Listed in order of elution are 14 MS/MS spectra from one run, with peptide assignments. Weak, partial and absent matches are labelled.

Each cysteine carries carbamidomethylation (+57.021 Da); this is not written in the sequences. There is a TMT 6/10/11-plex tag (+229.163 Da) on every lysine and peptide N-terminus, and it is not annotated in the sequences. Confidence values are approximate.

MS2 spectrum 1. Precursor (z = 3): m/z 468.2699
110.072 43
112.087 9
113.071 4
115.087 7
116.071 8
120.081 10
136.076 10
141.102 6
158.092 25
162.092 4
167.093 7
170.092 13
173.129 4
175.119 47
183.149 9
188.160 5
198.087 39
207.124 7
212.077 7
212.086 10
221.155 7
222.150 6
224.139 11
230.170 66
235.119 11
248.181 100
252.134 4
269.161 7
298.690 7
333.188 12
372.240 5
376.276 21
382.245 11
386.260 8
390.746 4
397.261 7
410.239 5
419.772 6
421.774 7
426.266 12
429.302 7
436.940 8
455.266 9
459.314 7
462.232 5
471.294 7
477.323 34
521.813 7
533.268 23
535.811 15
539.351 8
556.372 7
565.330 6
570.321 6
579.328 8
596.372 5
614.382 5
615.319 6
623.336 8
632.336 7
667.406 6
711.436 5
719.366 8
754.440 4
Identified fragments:
* 112.087 = immonium R-NH3
* 158.092 = y1-NH3
* 175.119 = y1
* 222.150 = b2++
* 230.170 = tag ion
* 333.188 = y3
* 426.266 = b2-NH3
* 462.232 = y4
* 471.294 = b7++
* 533.268 = y5
* 535.811 = b8++
* 539.351 = b3-NH3
* 556.372 = b3
* 570.321 = b9-H2O++
* 579.328 = b9++
* 632.336 = y6
* 667.406 = b4-NH3
* 719.366 = y7
* 754.440 = b5-NH3
Peptide: GRLQSVAESAR
Estimated confidence: 99%
Other contenders: n/a
Chemical formula: C55[13C]4H104N19[15N]O19
Share of listed intensity explained: 35%

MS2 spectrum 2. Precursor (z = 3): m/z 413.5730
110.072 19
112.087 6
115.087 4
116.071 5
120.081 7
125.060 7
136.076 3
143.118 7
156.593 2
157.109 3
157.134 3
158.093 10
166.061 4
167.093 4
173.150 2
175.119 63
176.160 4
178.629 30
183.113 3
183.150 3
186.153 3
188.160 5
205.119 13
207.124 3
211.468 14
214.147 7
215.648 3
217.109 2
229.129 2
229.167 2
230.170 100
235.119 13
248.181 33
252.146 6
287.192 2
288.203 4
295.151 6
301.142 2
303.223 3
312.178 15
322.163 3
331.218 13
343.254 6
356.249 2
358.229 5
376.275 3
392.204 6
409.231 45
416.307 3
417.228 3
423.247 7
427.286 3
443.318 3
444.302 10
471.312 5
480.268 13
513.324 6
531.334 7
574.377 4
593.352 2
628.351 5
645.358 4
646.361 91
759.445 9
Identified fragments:
* 110.072 = immonium H
* 112.087 = immonium R-NH3
* 156.593 = y2++
* 157.109 = y1-H2O
* 158.093 = y1-NH3
* 175.119 = y1
* 205.119 = y3++
* 207.124 = PH-CO internal
* 230.170 = tag ion
* 235.119 = PH internal
* 295.151 = y2-NH3
* 303.223 = a1
* 312.178 = y2
* 331.218 = b1
* 392.204 = y3-NH3
* 409.231 = y3
* 416.307 = a2
* 444.302 = b2
* 480.268 = y4
* 513.324 = b3-H2O
* 531.334 = b3
* 593.352 = y5
* 628.351 = b4-H2O
* 646.361 = b4
* 759.445 = b5
Peptide: TLSDLAPHR
Estimated confidence: 99%
Other contenders: n/a
Chemical formula: C51[13C]4H92N15[15N]O16
Share of listed intensity explained: 68%

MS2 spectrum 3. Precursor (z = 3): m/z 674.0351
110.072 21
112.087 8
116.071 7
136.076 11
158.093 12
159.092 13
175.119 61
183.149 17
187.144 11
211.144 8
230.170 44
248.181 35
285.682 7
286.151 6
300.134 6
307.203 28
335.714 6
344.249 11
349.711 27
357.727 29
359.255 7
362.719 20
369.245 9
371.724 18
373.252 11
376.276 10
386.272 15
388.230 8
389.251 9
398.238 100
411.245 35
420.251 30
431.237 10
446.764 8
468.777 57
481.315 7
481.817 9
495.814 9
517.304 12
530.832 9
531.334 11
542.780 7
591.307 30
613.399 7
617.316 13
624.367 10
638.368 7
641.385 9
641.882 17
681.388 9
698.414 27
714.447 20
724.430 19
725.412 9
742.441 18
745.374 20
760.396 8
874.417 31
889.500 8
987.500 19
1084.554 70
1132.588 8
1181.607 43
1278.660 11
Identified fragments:
* 112.087 = immonium R-NH3
* 158.093 = y1-NH3
* 159.092 = immonium W
* 175.119 = y1
* 183.149 = PI-CO internal
* 211.144 = PI internal
* 230.170 = tag ion
* 285.682 = b3++
* 286.151 = y2-NH3
* 362.719 = b5-H2O++
* 371.724 = b5++
* 386.272 = b1
* 411.245 = b6-H2O++
* 420.251 = b6++
* 431.237 = y3
* 468.777 = b7++
* 517.304 = b8++
* 542.780 = y8++
* 591.307 = y9++
* 617.316 = y4
* 624.367 = b4-NH3
* 638.368 = b10++
* 714.447 = a5
* 724.430 = b5-H2O
* 725.412 = b5-NH3
* 742.441 = b5
* 745.374 = y5
* 874.417 = y6
* 987.500 = y7
* 1084.554 = y8
* 1181.607 = y9
* 1278.660 = y10
Peptide: RPSATPPPIEQWQQR
Estimated confidence: 99%
Other contenders: n/a
Chemical formula: C87[13C]4H143N26[15N]O25
Share of listed intensity explained: 59%

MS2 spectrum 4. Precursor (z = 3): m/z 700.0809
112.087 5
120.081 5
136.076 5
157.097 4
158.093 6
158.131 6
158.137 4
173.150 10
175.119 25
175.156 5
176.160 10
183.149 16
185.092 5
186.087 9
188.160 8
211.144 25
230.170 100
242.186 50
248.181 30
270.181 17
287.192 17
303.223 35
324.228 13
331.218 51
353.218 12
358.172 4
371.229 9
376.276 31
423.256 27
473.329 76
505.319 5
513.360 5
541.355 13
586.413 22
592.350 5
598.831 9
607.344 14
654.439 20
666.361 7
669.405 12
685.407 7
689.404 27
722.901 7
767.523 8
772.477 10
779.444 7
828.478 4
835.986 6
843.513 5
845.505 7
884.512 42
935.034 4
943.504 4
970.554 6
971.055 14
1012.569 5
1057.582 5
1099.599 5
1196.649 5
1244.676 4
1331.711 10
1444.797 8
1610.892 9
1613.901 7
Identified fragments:
* 112.087 = immonium R-NH3
* 230.170 = tag ion
* 303.223 = a1
* 324.228 = PLI internal
* 331.218 = b1
* 371.229 = IISG internal
* 376.276 = y1
* 423.256 = y5++
* 505.319 = y2
* 513.360 = a3
* 541.355 = b3
* 592.350 = y3
* 654.439 = b4
* 666.361 = y10++
* 689.404 = y4
* 722.901 = y11++
* 767.523 = b5
* 779.444 = y12++
* 828.478 = y5-NH3
* 835.986 = y13++
* 845.505 = y5
* 884.512 = y14++
* 943.504 = y6-NH3
* 1244.676 = y9
* 1331.711 = y10
* 1444.797 = y11
Peptide: TPLIISGQVDRPSEK
Estimated confidence: 99%
Other contenders: n/a
Chemical formula: C87[13C]8H162N22[15N]2O28
Share of listed intensity explained: 49%

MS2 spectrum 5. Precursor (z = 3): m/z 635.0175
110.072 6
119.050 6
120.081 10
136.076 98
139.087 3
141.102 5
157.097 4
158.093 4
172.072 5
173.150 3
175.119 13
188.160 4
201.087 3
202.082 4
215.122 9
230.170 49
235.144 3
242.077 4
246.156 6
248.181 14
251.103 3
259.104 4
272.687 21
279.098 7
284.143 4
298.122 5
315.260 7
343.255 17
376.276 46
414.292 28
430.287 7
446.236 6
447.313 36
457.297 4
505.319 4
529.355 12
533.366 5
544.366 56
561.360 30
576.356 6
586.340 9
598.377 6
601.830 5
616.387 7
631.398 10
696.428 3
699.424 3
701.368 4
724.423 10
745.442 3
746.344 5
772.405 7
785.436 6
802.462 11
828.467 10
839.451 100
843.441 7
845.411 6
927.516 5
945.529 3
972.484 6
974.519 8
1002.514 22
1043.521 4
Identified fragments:
* 120.081 = immonium F
* 136.076 = immonium Y
* 157.097 = VG internal
* 172.072 = GN internal
* 202.082 = NS internal
* 230.170 = tag ion
* 251.103 = YD-CO internal
* 259.104 = GNS internal
* 272.687 = y3++
* 279.098 = YD internal
* 315.260 = a1
* 343.255 = b1
* 376.276 = y1
* 414.292 = b2
* 430.287 = y2-NH3
* 447.313 = y2
* 533.366 = a3
* 544.366 = y3
* 561.360 = b3
* 631.398 = y4
* 696.428 = a4
* 724.423 = b4
* 745.442 = y5
* 785.436 = y6-NH3
* 802.462 = y6
* 839.451 = b5
* 974.519 = a6
* 1002.514 = b6
Peptide: LAFYDYVGNSPAK
Estimated confidence: 99%
Other contenders: n/a
Chemical formula: C84[13C]8H137N17[15N]2O24
Share of listed intensity explained: 75%

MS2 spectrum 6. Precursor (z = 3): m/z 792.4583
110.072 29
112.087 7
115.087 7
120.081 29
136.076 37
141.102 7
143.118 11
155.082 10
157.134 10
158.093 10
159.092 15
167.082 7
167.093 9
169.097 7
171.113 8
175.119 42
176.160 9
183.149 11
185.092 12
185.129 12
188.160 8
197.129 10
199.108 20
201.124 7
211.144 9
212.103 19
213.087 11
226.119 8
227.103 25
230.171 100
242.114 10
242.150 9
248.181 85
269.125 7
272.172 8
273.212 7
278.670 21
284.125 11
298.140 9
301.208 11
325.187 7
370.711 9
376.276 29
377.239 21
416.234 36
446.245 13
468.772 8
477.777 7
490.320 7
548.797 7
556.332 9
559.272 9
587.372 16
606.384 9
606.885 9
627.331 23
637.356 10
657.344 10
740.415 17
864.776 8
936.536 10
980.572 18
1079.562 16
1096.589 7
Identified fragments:
* 112.087 = immonium R-NH3
* 158.093 = y1-NH3
* 175.119 = y1
* 230.171 = tag ion
* 272.172 = y2
* 273.212 = a1
* 278.670 = y4++
* 301.208 = b1
* 325.187 = PNL internal
* 416.234 = b2
* 548.797 = y9++
* 556.332 = y4
* 627.331 = b4
* 740.415 = b5
* 936.536 = b7-H2O
* 980.572 = y17++
* 1079.562 = y9-NH3
* 1096.589 = y9
Peptide: ADPNLLTVILPQSLDRQPR
Estimated confidence: 90%
Other contenders: n/a
Chemical formula: C102[13C]4H180N29[15N]O31
Share of listed intensity explained: 36%

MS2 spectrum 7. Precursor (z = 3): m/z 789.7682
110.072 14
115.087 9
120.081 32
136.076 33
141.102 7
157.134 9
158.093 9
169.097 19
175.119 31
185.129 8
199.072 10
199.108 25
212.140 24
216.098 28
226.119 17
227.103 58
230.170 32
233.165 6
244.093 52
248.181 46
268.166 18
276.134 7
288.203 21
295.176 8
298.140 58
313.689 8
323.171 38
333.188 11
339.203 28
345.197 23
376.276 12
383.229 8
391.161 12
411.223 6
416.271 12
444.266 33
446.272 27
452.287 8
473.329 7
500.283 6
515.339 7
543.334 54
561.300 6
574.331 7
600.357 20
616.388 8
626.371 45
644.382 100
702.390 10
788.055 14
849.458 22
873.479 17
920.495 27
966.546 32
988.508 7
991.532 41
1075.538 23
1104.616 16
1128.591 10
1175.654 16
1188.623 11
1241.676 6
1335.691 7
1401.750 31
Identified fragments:
* 120.081 = immonium F
* 157.134 = AI-CO internal
* 158.093 = y1-NH3
* 175.119 = y1
* 185.129 = AI internal
* 199.108 = TP internal
* 226.119 = PQ internal
* 227.103 = PE internal
* 230.170 = tag ion
* 276.134 = FQ internal
* 298.140 = PEA internal
* 323.171 = PPQ internal
* 333.188 = y3
* 345.197 = b1
* 411.223 = PEAI internal
* 416.271 = a2
* 444.266 = b2
* 446.272 = y4
* 515.339 = a3
* 543.334 = b3
* 574.331 = y5
* 616.388 = a4
* 626.371 = b4-H2O
* 644.382 = b4
* 702.390 = y6
* 849.458 = y7
* 920.495 = y8
* 966.546 = b7
* 991.532 = y9
* 1104.616 = y10
* 1175.654 = y11
* 1401.750 = y13
Peptide: DVVTPPQPEAIAAFQQLGTR
Estimated confidence: 99%
Other contenders: n/a
Chemical formula: C103[13C]4H172N27[15N]O32
Share of listed intensity explained: 63%

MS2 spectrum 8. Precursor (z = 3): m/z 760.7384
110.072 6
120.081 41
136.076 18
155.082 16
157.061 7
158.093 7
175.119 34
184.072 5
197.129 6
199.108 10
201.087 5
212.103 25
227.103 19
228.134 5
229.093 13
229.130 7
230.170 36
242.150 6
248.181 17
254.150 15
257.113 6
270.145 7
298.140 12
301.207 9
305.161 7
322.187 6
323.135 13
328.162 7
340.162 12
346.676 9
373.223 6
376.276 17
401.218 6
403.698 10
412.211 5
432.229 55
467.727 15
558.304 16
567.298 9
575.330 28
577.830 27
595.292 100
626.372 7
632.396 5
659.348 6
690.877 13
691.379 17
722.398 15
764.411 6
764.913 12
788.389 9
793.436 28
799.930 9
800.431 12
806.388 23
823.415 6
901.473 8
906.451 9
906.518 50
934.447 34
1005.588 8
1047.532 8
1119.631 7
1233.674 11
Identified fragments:
* 120.081 = immonium F
* 136.076 = immonium Y
* 155.082 = PG internal
* 158.093 = y1-NH3
* 175.119 = y1
* 212.103 = PN internal
* 228.134 = IN internal
* 229.093 = NN internal
* 230.170 = tag ion
* 242.150 = QI internal
* 254.150 = PGV internal
* 305.161 = y2-NH3
* 322.187 = y2
* 328.162 = NNV internal
* 340.162 = PNQ internal
* 401.218 = FPGV internal
* 432.229 = b2
* 558.304 = y5-NH3
* 567.298 = a3
* 575.330 = y5
* 595.292 = b3
* 722.398 = y6
* 793.436 = y7
* 806.388 = b5
* 906.451 = a6
* 906.518 = y8
* 934.447 = b6
* 1005.588 = y9
* 1047.532 = b7
* 1119.631 = y10
* 1233.674 = y11
Peptide: SDYPNQINNVLAFPGVFR
Estimated confidence: 99%
Other contenders: n/a
Chemical formula: C102[13C]4H159N26[15N]O29
Share of listed intensity explained: 66%

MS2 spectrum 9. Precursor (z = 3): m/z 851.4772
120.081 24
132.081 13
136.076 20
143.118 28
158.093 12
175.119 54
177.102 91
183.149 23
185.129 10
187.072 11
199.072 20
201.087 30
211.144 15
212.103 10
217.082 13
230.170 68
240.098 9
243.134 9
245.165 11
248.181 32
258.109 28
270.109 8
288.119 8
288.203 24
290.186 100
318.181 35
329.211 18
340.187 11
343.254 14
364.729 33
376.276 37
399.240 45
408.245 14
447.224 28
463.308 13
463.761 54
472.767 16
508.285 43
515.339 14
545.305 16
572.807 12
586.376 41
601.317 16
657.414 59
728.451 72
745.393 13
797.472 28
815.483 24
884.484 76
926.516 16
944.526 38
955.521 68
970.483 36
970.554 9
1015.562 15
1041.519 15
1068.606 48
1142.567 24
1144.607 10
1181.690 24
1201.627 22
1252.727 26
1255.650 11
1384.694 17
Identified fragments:
* 158.093 = y1-NH3
* 175.119 = y1
* 183.149 = PI-CO internal
* 185.129 = AL internal
* 187.072 = EG internal
* 199.072 = SE-H2O internal
* 201.087 = EA internal
* 211.144 = PI internal
* 217.082 = SE internal
* 230.170 = tag ion
* 240.098 = EQ-H2O internal
* 243.134 = IE internal
* 258.109 = EQ internal
* 270.109 = ASE-H2O internal
* 288.119 = ASE internal
* 288.203 = y2
* 340.187 = PIE internal
* 343.254 = b1
* 399.240 = y3-H2O
* 515.339 = b3
* 545.305 = y4
* 586.376 = b4
* 657.414 = b5
* 728.451 = b6
* 797.472 = b7-H2O
* 815.483 = b7
* 884.484 = y7
* 926.516 = b8-H2O
* 944.526 = b8
* 955.521 = y8
* 1015.562 = b9
* 1068.606 = y9
* 1144.607 = b10
* 1181.690 = y10
* 1201.627 = b11
* 1252.727 = y11
Peptide: ITAAAASEAEGVALIAPIEQELR
Estimated confidence: 99%
Other contenders: n/a
Chemical formula: C109[13C]4H191N28[15N]O37
Share of listed intensity explained: 57%

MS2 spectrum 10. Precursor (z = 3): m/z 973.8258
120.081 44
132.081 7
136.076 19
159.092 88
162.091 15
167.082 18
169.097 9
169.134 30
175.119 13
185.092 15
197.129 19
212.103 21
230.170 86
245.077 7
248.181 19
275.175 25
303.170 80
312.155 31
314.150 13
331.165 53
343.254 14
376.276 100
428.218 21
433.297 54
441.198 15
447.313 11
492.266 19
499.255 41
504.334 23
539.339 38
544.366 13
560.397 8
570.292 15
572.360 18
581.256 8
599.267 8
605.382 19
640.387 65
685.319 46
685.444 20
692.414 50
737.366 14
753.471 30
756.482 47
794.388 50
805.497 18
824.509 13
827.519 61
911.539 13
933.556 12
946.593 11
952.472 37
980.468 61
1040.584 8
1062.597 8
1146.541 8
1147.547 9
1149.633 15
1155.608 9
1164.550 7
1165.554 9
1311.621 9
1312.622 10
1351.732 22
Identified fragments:
* 120.081 = immonium F
* 136.076 = immonium Y
* 159.092 = immonium W
* 230.170 = tag ion
* 312.155 = PVD internal
* 376.276 = y1
* 441.198 = PVDE internal
* 492.266 = b2
* 539.339 = y2
* 599.267 = PVDESA internal
* 640.387 = y3
* 737.366 = b5
* 753.471 = y4
* 794.388 = b6
* 824.509 = y5
* 911.539 = y6
* 952.472 = a7
* 980.468 = b7
* 1040.584 = y7
* 1146.541 = b9-H2O
* 1147.547 = b9-H2O isotope
* 1155.608 = y8
* 1164.550 = b9
* 1165.554 = b9 isotope
* 1311.621 = b10
* 1312.622 = b10 isotope
* 1351.732 = y10
Peptide: FDSGTGWPSFWAPVDESAITYK
Estimated confidence: 99%
Other contenders: n/a
Chemical formula: C132[13C]8H197N27[15N]2O39
Share of listed intensity explained: 48%

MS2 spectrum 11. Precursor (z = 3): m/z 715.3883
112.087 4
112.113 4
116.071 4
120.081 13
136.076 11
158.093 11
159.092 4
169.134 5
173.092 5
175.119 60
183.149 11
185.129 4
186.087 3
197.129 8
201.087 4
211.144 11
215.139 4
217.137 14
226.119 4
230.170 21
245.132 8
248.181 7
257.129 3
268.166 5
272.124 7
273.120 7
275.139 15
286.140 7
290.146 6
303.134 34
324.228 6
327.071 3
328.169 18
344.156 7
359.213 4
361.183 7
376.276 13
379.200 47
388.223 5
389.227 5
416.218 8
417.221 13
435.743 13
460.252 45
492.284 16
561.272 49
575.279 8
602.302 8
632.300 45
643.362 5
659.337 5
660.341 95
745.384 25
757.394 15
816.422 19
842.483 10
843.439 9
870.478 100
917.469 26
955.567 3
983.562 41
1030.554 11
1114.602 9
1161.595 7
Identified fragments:
* 112.087 = immonium R-NH3
* 158.093 = y1-NH3
* 169.134 = VP-CO internal
* 173.092 = TA internal
* 175.119 = y1
* 183.149 = PI-CO internal
* 185.129 = AL internal
* 197.129 = VP internal
* 211.144 = PI internal
* 215.139 = LT internal
* 217.137 = IM-CO internal
* 230.170 = tag ion
* 245.132 = IM internal
* 272.124 = GDV internal
* 273.120 = y2-NH3
* 286.140 = LGD internal
* 290.146 = y2
* 324.228 = PII internal
* 344.156 = y3-NH3
* 359.213 = b1
* 361.183 = y3
* 460.252 = y4
* 561.272 = b3
* 575.279 = y5
* 632.300 = y6
* 660.341 = b4
* 745.384 = y7
* 757.394 = b5
* 816.422 = y8
* 842.483 = a6
* 870.478 = b6
* 917.469 = y9
* 955.567 = a7
* 983.562 = b7
* 1030.554 = y10
* 1114.602 = b8
* 1161.595 = y11
Peptide: ESDVPIIMLTALGDVADR
Estimated confidence: 99%
Other contenders: n/a
Chemical formula: C90[13C]4H159N22[15N]O31S
Share of listed intensity explained: 72%

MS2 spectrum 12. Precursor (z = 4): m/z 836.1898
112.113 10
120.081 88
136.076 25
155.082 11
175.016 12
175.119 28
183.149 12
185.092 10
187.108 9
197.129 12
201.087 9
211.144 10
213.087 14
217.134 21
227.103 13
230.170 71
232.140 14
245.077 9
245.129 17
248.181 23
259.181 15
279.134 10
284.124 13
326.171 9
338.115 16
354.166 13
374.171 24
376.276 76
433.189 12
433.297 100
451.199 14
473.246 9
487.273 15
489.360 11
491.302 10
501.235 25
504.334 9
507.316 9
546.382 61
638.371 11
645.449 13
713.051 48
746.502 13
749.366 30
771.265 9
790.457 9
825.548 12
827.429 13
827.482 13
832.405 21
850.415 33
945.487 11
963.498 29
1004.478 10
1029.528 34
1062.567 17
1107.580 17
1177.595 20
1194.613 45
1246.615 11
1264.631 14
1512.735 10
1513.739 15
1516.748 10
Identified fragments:
* 120.081 = immonium F
* 155.082 = GP internal
* 185.092 = SP internal
* 217.134 = PF-CO internal
* 227.103 = PE internal
* 230.170 = tag ion
* 245.129 = PF internal
* 284.124 = GPE internal
* 374.171 = PFE internal
* 376.276 = y1
* 433.297 = y2
* 487.273 = b3
* 546.382 = y3
* 645.449 = y4
* 746.502 = y5
* 749.366 = b5
* 832.405 = b6-H2O
* 850.415 = b6
* 945.487 = b7-H2O
* 963.498 = b7
* 1062.567 = b8
* 1177.595 = b9
* 1246.615 = b10-H2O
* 1264.631 = b10
Peptide: AADFDTLVDSPFEIGPEGTQEFTVLGK
Estimated confidence: 90%
Other contenders: n/a
Chemical formula: C146[13C]8H235N31[15N]2O49
Share of listed intensity explained: 55%

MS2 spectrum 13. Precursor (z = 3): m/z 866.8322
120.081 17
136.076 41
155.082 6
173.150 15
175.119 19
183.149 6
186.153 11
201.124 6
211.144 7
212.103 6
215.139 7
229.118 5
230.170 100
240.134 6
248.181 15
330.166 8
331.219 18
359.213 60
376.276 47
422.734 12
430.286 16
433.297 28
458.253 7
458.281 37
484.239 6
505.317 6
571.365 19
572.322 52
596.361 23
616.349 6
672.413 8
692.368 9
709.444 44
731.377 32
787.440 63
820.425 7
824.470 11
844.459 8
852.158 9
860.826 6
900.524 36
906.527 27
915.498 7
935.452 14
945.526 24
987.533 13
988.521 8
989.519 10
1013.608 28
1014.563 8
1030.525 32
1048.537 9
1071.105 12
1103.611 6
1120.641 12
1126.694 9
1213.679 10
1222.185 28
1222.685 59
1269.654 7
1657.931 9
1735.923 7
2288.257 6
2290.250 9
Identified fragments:
* 136.076 = immonium Y
* 175.119 = y1
* 230.170 = tag ion
* 787.440 = y8
* 860.826 = parent-H2O+++
* 900.524 = y9
* 906.527 = b14++
* 1014.563 = y10
Peptide: LRPYLQLAETLGNLLSQVAGGR
Estimated confidence: 60%
Other contenders: EVIATAERVTQRSIPVQLSDR isolated at M+1 [10%]
More than one peptide fits the precursor and some of the fragments.

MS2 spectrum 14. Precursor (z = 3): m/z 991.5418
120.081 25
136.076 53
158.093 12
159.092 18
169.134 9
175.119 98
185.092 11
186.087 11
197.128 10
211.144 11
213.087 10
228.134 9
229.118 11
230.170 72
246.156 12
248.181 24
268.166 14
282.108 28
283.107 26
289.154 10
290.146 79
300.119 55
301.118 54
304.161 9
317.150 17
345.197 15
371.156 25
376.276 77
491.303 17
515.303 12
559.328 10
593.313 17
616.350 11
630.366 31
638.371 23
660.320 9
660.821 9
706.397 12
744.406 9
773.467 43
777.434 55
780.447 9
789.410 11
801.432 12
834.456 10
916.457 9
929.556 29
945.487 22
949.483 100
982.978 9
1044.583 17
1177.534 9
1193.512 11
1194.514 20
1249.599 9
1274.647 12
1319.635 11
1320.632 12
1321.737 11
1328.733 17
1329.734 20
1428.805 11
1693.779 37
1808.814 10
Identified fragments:
* 120.081 = immonium F
* 158.093 = y1-NH3
* 175.119 = y1
* 230.170 = tag ion
* 246.156 = y2
* 268.166 = PVA internal
* 282.108 = DPS-H2O internal
* 300.119 = DPS internal
* 371.156 = PSDA internal
* 559.328 = b3
* 630.366 = b4
* 773.467 = y7
* 777.434 = b5
* 834.456 = b6
* 929.556 = y9
* 949.483 = b7
* 1044.583 = y10
* 1319.635 = b11
* 1320.632 = b11 isotope
* 1328.733 = y13
* 1329.734 = y13 isotope
Peptide: VETAFGDPSDALIVGNLDGVPVAFLAR
Estimated confidence: 90%
Other contenders: n/a
Chemical formula: C132[13C]4H215N32[15N]O41
Share of listed intensity explained: 47%

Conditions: The sample material stems from Synechococcus elongatus PCC 7942 = FACHB-805. Protein pellets digested with trypsin in ammonium bicarbonate/trifluoroethanol after TCEP/iodoacetamide; C18 StageTip cleanup; TMT labelling, pooled, SepPak cleanup; nanoLC C18 125 min gradient; Q Exactive HF-X, top-10 HCD. The sample was digested using trypsin.